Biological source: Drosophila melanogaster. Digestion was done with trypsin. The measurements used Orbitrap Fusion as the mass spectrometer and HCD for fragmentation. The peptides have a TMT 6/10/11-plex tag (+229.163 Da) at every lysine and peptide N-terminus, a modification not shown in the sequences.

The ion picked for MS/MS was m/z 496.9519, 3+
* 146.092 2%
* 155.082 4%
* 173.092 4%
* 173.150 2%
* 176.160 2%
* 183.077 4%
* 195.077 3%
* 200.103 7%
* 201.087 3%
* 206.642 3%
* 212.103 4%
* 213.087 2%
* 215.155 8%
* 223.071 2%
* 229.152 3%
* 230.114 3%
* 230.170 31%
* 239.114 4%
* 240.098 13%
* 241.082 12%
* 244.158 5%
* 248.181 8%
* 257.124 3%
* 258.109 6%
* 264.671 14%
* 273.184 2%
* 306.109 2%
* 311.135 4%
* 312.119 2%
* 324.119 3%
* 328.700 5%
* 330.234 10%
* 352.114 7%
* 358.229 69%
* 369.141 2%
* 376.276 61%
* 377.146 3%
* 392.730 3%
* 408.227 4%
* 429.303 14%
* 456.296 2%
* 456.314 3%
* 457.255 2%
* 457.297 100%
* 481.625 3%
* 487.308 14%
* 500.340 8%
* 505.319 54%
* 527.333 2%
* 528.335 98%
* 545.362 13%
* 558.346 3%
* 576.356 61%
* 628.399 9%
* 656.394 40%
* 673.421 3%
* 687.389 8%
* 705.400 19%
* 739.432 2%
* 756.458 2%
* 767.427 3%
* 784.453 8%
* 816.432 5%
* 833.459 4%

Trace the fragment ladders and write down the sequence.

The neutral mass is 1487.834 Da for the 3+ precursor at m/z 496.9519.

y series read C-terminus first; origin at water plus a proton (19.018):
y1 376.276: +357.258 = K(+229.16)
y2 505.319: +129.043 = E
y3 576.356: +71.037 = A
y4 705.400: +129.044 = E
y5 833.459: +128.059 = Q
From: last y ion; to: whole peptide (MH+); difference: 655.38 = an unassigned stretch

The b ions, taken from the N-terminus, build up from a proton (1.007):
b1 358.229: +357.222 = Q with the terminal +229.16
b2 457.297: +99.068 = V
b3 528.335: +71.038 = A
b4 656.394: +128.059 = Q
b5 784.453: +128.059 = Q

We match the spectrum to QVAQQEAEK, calculated mass 1487.835 Da.

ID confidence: firm
Peak labels: 376.276 (y1), 505.319 (y2), 576.356 (y3), 705.400 (y4), 833.459 (y5), 358.229 (b1), 457.297 (b2), 528.335 (b3), 656.394 (b4), 784.453 (b5), 487.308 (y2-H2O), 244.158 (y2-H2O^2+), 558.346 (y3-H2O), 687.389 (y4-H2O), 816.432 (y5-NH3), 408.227 (y5-H2O^2+), 767.427 (b5-NH3), 330.234 (a1), 429.303 (a2), 500.340 (a3), 628.399 (a4), 756.458 (a5), 173.092 (int(EA-CO)), 183.077 (int(EA-H2O)), 200.103 (int(AQ)), 201.087 (int(EA)), 230.114 (int(QE-CO)), 240.098 (int(QE-H2O)), 257.124 (int(QQ)), 258.109 (int(QE)), 230.170 (tag ion)